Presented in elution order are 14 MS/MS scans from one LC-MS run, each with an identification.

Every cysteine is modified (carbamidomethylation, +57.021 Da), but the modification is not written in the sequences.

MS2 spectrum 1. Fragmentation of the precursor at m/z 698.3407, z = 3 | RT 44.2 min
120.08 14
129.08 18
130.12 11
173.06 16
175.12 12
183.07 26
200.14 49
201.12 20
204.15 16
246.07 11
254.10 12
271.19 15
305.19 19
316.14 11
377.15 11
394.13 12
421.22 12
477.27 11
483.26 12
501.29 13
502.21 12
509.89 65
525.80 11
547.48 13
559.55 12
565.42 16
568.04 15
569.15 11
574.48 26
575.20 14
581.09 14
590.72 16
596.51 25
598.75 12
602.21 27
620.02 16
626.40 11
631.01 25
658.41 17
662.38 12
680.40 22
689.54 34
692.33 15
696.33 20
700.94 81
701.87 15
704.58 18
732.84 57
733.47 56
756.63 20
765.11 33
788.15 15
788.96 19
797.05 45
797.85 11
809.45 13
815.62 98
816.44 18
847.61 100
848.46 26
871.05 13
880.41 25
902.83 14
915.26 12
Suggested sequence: EAAQTQGM[Oxidation]IEPFVESQRR [near certain]
Elemental formula: C87H141N27O31S | Monoisotopic mass: 2092.0008 Da | Precursor error: -0.2 ppm
Interpreted peaks:
175.12 y1
509.89 y8²⁺
574.48 y9²⁺
631.01 y10²⁺
704.58 y11²⁺
732.84 y12²⁺
797.05 y13²⁺
847.61 y14²⁺
501.29 b5
183.07 b2-H2O
254.10 b3-H2O
700.94 b13-H2O²⁺
173.06 a2
120.08 Imm-F

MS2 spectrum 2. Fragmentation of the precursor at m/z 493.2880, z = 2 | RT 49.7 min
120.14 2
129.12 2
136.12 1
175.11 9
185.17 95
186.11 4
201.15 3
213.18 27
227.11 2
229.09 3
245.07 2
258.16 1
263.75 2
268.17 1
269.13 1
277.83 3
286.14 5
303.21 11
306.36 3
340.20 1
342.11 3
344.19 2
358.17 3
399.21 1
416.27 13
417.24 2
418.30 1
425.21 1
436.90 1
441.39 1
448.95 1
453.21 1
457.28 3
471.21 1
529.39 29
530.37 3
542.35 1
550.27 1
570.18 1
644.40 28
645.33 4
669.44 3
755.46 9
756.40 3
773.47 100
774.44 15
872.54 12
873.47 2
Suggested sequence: LVEDLIQR [near certain]
Elemental formula: C43H76N12O14 | Monoisotopic mass: 984.5604 Da | Precursor error: +1.1 ppm
Interpreted peaks:
175.11 y1
303.21 y2
416.27 y3
529.39 y4
644.40 y5
773.47 y6
872.54 y7
213.18 b2
342.11 b3
457.28 b4
286.14 y2-NH3
755.46 y6-H2O
185.17 a2
417.24 y3+i
530.37 y4+i
645.33 y5+i
774.44 y6+i
873.47 y7+i

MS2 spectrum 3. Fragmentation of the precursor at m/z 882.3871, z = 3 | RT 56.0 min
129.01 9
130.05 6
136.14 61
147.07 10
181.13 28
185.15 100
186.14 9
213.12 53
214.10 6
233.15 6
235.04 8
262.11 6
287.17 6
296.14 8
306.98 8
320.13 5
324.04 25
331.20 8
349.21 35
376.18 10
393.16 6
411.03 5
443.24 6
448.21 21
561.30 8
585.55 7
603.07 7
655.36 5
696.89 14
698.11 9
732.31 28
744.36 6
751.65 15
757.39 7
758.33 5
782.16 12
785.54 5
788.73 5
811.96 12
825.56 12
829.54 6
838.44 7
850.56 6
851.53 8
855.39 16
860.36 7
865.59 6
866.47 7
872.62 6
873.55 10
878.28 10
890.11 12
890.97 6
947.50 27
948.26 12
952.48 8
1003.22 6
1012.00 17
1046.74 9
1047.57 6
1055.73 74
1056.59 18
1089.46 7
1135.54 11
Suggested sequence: IVYCSEDESVAGMDHNNYIVSDK [near certain]
Elemental formula: C111H169N29O42S2 | Monoisotopic mass: 2644.1421 Da | Precursor error: -1.0 ppm
Interpreted peaks:
147.07 y1
262.11 y2
349.21 y3
448.21 y4
561.30 y5
838.44 y7
952.48 y8
1089.46 y9
696.89 y12²⁺
732.31 y13²⁺
782.16 y14²⁺
825.56 y15²⁺
890.11 y16²⁺
947.50 y17²⁺
1012.00 y18²⁺
1055.73 y19²⁺
1135.54 y20²⁺
811.96 y21³⁺
213.12 b2
376.18 b3
129.01 y1-H2O
331.20 y3-H2O
185.15 a2
136.14 Imm-Y

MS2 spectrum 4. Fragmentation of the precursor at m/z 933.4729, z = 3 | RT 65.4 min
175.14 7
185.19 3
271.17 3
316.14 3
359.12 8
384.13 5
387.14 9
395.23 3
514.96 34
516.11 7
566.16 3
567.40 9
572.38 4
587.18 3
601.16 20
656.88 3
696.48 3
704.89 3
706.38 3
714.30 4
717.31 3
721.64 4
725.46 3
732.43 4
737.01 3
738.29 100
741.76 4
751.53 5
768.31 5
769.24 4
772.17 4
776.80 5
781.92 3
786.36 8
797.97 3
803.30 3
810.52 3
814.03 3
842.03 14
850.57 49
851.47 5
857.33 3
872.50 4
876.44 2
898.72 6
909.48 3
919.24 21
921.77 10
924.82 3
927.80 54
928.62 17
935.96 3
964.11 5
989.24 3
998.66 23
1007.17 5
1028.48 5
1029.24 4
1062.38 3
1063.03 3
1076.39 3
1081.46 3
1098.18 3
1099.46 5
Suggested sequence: ATGGNADAQPTDTRLEGDREALLASLR [very likely]
Elemental formula: C114H192N38O44 | Monoisotopic mass: 2797.3955 Da | Precursor error: +0.5 ppm
Interpreted peaks:
175.14 y1
872.50 y8
514.96 y9²⁺
850.57 y15²⁺
567.40 y15³⁺
1007.17 y18²⁺
738.29 y20³⁺
587.18 b7
786.36 b9
1099.46 b12
964.11 b19²⁺
725.46 y7-H2O
384.13 b5-NH3
768.31 b9-H2O
1081.46 b12-H2O
601.16 b13²⁺ or y11²⁺
927.80 parent-H2O³⁺

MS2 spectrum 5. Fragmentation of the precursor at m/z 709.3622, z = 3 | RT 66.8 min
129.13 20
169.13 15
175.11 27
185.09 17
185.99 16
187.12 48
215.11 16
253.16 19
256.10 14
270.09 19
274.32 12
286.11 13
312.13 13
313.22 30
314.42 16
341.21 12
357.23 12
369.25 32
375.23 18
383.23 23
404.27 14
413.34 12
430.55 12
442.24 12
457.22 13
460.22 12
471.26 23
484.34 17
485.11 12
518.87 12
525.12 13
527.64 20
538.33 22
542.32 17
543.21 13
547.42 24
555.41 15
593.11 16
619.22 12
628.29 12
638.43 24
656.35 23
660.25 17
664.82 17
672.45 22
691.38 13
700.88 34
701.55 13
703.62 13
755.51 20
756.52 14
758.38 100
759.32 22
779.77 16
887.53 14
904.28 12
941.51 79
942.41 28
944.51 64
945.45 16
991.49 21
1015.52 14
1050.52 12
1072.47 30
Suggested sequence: IRPGMTVADIGAGEGYYTVR [near certain]
Elemental formula: C93H148N26O29S | Monoisotopic mass: 2125.0626 Da | Precursor error: +1.0 ppm
Interpreted peaks:
175.11 y1
274.32 y2
375.23 y3
538.33 y4
758.38 y6
887.53 y7
944.51 y8
1015.52 y9
1072.47 y10
555.41 b5
656.35 b6
755.51 b7
941.51 b9
471.26 b9²⁺
357.23 y3-H2O
253.16 b2-NH3
547.42 b11-H2O²⁺
703.62 parent-H2O³⁺
759.32 y6+i
942.41 b9+i
945.45 y8+i

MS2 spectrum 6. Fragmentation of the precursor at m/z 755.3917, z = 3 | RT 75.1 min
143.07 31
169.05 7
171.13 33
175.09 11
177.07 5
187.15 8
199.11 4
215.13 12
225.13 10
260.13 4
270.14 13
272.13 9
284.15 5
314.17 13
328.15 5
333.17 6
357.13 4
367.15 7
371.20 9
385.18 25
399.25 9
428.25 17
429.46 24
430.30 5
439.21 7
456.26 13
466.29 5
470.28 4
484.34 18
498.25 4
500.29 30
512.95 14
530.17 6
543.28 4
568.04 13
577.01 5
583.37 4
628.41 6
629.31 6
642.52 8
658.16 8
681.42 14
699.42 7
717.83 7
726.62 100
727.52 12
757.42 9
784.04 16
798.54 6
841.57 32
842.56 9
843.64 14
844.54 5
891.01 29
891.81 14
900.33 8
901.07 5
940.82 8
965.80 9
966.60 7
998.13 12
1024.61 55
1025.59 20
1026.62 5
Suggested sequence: GIVDVVDDPAMQPEVAKPLDR [near certain]
Elemental formula: C98H162N26O33S | Monoisotopic mass: 2263.1518 Da | Precursor error: +0.6 ppm
Interpreted peaks:
175.09 y1
500.29 y4
628.41 y5
699.42 y6
798.54 y7
1024.61 y9
512.95 y9²⁺
577.01 y10²⁺
642.52 y11²⁺
726.62 y13²⁺
784.04 y14²⁺
841.57 y15²⁺
891.01 y16²⁺
940.82 y17²⁺
998.13 y18²⁺
171.13 b2
270.14 b3
484.34 b5
583.37 b6
272.13 y2-H2O
681.42 y6-H2O
568.04 y10-H2O²⁺
367.15 b4-H2O
466.29 b5-H2O
143.07 a2
385.18 b4 or y3-H2O
1025.59 y9+i

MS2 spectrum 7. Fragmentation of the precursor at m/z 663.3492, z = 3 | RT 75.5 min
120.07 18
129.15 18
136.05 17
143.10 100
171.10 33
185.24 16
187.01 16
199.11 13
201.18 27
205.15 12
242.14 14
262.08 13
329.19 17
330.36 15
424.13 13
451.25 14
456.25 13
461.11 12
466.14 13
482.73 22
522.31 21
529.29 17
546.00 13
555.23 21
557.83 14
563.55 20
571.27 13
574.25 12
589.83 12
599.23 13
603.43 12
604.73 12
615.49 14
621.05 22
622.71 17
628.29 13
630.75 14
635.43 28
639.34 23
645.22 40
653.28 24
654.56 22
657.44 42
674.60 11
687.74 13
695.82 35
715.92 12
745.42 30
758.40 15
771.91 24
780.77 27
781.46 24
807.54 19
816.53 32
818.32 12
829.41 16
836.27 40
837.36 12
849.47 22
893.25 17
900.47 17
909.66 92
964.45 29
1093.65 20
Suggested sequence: GLGEAAVLLSLKDNSEESR [near certain]
Elemental formula: C83H142N24O32 | Monoisotopic mass: 1987.0222 Da | Precursor error: +1.8 ppm
Interpreted peaks:
262.08 y2
836.27 y7
964.45 y8
482.73 y8²⁺
639.34 y11²⁺
695.82 y12²⁺
745.42 y13²⁺
780.77 y14²⁺
816.53 y15²⁺
909.66 y17²⁺
171.10 b2
456.25 b10²⁺
818.32 y7-H2O
143.10 a2
657.44 parent-H2O³⁺
837.36 y7+i

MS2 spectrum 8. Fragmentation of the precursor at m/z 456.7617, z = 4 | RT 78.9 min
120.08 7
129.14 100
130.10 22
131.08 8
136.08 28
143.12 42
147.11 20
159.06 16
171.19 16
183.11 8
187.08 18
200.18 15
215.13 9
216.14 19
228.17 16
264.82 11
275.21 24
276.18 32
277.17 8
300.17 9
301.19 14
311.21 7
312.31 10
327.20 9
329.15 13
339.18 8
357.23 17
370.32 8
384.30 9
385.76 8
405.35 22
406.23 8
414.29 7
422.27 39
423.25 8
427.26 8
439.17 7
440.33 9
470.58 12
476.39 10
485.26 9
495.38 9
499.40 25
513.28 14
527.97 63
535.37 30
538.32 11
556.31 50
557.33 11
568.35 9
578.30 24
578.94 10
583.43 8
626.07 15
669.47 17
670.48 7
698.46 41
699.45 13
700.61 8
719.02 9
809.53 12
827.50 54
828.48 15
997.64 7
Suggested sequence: AKAVGELTGGIEYLFKK [near certain]
Elemental formula: C85H138N20O24 | Monoisotopic mass: 1823.0193 Da | Precursor error: -0.9 ppm
Interpreted peaks:
147.11 y1
275.21 y2
422.27 y3
535.37 y4
698.46 y5
527.97 y9²⁺
578.30 y10²⁺
200.18 b2
370.32 b4
427.26 b5
556.31 b6
669.47 b7
385.76 b8²⁺
129.14 y1-H2O
626.07 y11-H2O²⁺
719.02 y13-H2O²⁺
183.11 b2-NH3
538.32 b6-H2O
499.40 y8²⁺ or b11²⁺
827.50 y6 or b9
120.08 Imm-F
136.08 Imm-Y
423.25 y3+i
557.33 b6+i
670.48 b7+i

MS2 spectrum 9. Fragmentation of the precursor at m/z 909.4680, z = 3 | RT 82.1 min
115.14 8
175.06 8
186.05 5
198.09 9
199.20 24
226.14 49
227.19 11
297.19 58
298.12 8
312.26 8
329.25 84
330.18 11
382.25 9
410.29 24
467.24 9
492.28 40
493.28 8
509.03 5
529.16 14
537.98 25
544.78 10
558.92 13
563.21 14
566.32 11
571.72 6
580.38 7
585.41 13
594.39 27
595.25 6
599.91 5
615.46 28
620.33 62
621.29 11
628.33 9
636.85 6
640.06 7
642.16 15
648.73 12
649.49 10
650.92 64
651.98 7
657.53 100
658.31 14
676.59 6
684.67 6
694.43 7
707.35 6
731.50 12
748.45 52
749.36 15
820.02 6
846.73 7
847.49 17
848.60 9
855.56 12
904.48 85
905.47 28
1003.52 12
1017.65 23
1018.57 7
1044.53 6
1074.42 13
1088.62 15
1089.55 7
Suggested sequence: IIGSFNHGSMANALPQALGVQGAYPGR [near certain]
Elemental formula: C120H188N36O35S | Monoisotopic mass: 2725.3759 Da | Precursor error: +2.3 ppm
Interpreted peaks:
175.06 y1
329.25 y3
492.28 y4
563.21 y5
620.33 y6
748.45 y7
847.49 y8
904.48 y9
1017.65 y10
1088.62 y11
544.78 y11²⁺
657.53 y13²⁺
1044.53 b10
615.46 b12²⁺
650.92 b13²⁺
707.35 b14²⁺
820.02 b16²⁺
855.56 b17²⁺
312.26 y3-NH3
199.20 a2
493.28 y4+i
621.29 y6+i
848.60 y8+i
905.47 y9+i
1018.57 y10+i
1089.55 y11+i

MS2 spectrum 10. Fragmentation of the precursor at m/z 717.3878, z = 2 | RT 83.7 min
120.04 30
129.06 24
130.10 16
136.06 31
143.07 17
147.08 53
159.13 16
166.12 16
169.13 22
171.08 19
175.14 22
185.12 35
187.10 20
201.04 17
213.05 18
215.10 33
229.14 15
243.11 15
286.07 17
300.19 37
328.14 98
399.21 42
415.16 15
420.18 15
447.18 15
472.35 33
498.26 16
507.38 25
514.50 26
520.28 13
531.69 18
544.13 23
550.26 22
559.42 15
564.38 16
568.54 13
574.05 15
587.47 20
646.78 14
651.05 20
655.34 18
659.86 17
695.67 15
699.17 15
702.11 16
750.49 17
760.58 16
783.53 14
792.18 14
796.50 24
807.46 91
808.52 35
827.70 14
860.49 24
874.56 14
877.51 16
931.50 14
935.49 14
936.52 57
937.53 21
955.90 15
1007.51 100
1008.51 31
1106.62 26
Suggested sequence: VDIVAEGYDIALR [very likely]
Elemental formula: C64H104N16O21 | Monoisotopic mass: 1432.7562 Da | Precursor error: +3.4 ppm
Interpreted peaks:
175.14 y1
472.35 y4
587.47 y5
750.49 y6
807.46 y7
936.52 y8
1007.51 y9
1106.62 y10
215.10 b2
328.14 b3
498.26 b5
187.10 a2
300.19 a3
136.06 Imm-Y
808.52 y7+i
937.53 y8+i
1008.51 y9+i

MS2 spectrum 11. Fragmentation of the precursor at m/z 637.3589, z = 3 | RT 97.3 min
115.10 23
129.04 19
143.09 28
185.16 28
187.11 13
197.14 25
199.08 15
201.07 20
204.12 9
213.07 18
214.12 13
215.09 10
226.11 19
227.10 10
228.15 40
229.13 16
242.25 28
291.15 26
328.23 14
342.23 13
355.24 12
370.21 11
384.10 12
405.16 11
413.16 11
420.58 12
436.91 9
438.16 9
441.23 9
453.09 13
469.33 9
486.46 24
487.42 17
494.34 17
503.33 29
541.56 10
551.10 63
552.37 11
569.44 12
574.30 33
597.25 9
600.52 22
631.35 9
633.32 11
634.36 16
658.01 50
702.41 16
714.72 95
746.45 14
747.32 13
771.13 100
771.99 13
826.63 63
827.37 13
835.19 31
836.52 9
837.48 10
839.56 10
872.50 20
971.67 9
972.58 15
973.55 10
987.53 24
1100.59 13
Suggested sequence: AAVQLLDVIDGLKAPDSGK [near certain]
Elemental formula: C84H144N22O28 | Monoisotopic mass: 1909.0520 Da | Precursor error: +1.5 ppm
Interpreted peaks:
204.12 y2
291.15 y3
503.33 y5
574.30 y6
702.41 y7
872.50 y9
436.91 y9²⁺
987.53 y10
494.34 y10²⁺
1100.59 y11
551.10 y11²⁺
600.52 y12²⁺
658.01 y13²⁺
714.72 y14²⁺
771.13 y15²⁺
835.19 y16²⁺
143.09 b2
242.25 b3
370.21 b4
187.11 y2-NH3
115.10 a2
342.23 a4

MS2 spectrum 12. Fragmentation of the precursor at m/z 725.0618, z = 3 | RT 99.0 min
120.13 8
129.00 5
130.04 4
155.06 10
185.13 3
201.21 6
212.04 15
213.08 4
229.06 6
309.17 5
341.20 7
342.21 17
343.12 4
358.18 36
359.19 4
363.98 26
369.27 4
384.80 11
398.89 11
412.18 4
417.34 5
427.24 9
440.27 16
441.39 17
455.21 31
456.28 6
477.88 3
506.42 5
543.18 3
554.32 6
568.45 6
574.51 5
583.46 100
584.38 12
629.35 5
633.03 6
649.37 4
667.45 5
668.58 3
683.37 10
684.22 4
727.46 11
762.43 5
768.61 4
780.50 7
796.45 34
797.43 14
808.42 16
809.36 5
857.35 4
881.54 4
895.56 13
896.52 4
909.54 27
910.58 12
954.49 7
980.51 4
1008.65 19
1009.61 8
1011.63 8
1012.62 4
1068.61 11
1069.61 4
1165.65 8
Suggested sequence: FGHLPMILVPGGPMPTGLPNK [near certain]
Elemental formula: C101H161N25O24S2 | Monoisotopic mass: 2172.1588 Da | Precursor error: +2.2 ppm
Interpreted peaks:
358.18 y3
629.35 y6
363.98 y7²⁺
857.35 y8
954.49 y9
477.88 y9²⁺
1011.63 y10
506.42 y10²⁺
1068.61 y11
1165.65 y12
583.46 y12²⁺
633.03 y13²⁺
342.21 b3
683.37 b6
796.45 b7
398.89 b7²⁺
909.54 b8
1008.65 b9
341.20 y3-NH3
427.24 a4
881.54 a8
455.21 b4 or b8²⁺
120.13 Imm-F
359.19 y3+i
684.22 b6+i
797.43 b7+i
910.58 b8+i
1009.61 b9+i
1012.62 y10+i
1069.61 y11+i

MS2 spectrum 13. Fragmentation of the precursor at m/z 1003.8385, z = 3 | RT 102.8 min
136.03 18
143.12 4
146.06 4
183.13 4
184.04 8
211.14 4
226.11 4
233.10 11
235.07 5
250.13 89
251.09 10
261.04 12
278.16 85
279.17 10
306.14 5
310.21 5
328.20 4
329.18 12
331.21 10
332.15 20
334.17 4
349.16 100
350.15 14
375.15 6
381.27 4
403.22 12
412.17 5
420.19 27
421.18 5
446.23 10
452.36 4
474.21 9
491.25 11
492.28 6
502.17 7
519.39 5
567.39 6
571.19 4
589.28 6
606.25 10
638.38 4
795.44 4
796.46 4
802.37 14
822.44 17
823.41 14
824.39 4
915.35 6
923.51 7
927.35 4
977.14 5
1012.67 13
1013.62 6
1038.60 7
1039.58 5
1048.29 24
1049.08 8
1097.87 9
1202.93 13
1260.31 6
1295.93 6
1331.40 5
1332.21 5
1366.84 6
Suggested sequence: NYAAADPLVAAVEAAAKTEDDKYIAAAMR [near certain]
Elemental formula: C131H209N35O44S | Monoisotopic mass: 3008.4913 Da | Precursor error: +0.8 ppm
Interpreted peaks:
306.14 y2
519.39 y5
795.44 y7
923.51 y8
1038.60 y9
977.14 y18²⁺
1012.67 y19²⁺
1048.29 y20²⁺
1097.87 y21²⁺
1202.93 y23²⁺
802.37 y23³⁺
1260.31 y24²⁺
1295.93 y25²⁺
1331.40 y26²⁺
1366.84 y27²⁺
278.16 b2
349.16 b3
420.19 b4
491.25 b5
606.25 b6
915.35 b9
502.17 y5-NH3
261.04 b2-NH3
331.21 b3-H2O
332.15 b3-NH3
403.22 b4-NH3
474.21 b5-NH3
589.28 b6-NH3
250.13 a2
136.03 Imm-Y
350.15 b3+i
421.18 b4+i

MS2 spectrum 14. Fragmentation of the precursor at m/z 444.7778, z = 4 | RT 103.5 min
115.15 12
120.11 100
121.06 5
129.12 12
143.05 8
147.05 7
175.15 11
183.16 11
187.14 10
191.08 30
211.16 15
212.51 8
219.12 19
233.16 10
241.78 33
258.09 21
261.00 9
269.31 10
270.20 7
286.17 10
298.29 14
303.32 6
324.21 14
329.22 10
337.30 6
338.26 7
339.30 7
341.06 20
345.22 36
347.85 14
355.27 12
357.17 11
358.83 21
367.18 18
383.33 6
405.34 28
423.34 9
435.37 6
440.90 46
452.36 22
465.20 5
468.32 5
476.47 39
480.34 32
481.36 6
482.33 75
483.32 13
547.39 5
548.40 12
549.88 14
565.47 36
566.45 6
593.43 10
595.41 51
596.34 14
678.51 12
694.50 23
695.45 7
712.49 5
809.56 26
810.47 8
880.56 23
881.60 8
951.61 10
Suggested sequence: LKIPLLFAADVIHGLR [near certain]
Elemental formula: C85H142N22O19 | Monoisotopic mass: 1775.0822 Da | Precursor error: -0.0 ppm
Interpreted peaks:
175.15 y1
345.22 y3
482.33 y4
241.78 y4²⁺
595.41 y5
298.29 y5²⁺
694.50 y6
347.85 y6²⁺
809.56 y7
880.56 y8
440.90 y8²⁺
951.61 y9
476.47 y9²⁺
549.88 y10²⁺
367.18 y10³⁺
355.27 b3
452.36 b4
565.47 b5
678.51 b6
337.30 b3-H2O
338.26 b3-NH3
435.37 b4-NH3
547.39 b5-H2O
548.40 b5-NH3
120.11 Imm-F
483.32 y4+i
566.45 b5+i
596.34 y5+i
695.45 y6+i
810.47 y7+i
881.60 y8+i

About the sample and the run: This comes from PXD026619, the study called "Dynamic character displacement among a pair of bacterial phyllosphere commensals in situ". Species in the dataset: Rhizobium sp. Leaf68 and Sphingomonas sp. Leaf257. The peptides result from digestion with trypsin. Acquisition details: instrument Orbitrap Fusion, fragmentation HCD. Low-resolution MS/MS; allow 0.5 m/z on fragment masses.